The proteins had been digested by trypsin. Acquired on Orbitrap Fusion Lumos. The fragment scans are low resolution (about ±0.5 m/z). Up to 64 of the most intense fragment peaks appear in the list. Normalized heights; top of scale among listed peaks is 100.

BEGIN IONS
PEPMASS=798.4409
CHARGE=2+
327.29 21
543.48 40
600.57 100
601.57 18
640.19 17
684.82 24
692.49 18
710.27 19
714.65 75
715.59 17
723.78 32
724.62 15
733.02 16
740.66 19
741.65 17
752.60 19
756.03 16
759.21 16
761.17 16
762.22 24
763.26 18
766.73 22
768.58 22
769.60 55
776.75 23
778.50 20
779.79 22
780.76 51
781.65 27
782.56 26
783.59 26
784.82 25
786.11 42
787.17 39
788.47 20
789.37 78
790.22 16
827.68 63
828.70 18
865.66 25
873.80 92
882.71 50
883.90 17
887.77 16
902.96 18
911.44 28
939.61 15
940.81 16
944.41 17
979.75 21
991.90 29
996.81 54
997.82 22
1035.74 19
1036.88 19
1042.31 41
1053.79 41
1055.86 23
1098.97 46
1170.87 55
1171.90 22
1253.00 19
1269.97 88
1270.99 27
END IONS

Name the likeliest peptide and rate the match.
NLVVDDILNGPSALR (confident, 99%)

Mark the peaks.
600.57 y(6), 1269.97 y(12), 789.37 prec-H2O^2, 714.65 y(7), 827.68 y(8), 1170.87 y(11), 769.60 b(7), 996.81 b(9), 882.71 b(8), 1053.79 b(10), 543.48 y(5), 1270.99 y(12) isotope, 865.66 b(8)-NH3, 1055.86 y(10), 997.82 b(9) isotope, 1171.90 y(11) isotope, 327.29 b(3), 979.75 b(9)-NH3, 752.60 b(7)-NH3, 1035.74 b(10)-H2O, 828.70 y(8) isotope, 601.57 y(6) isotope, 715.59 y(7) isotope, 883.90 b(8) isotope, 940.81 y(9)

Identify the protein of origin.
aminodeoxychorismate lyase (SELMODRAFT_117604, D8SI00), residues 297 to 311.

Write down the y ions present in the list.
y5, y6, y7, y8, y9, y10, y11 and y12.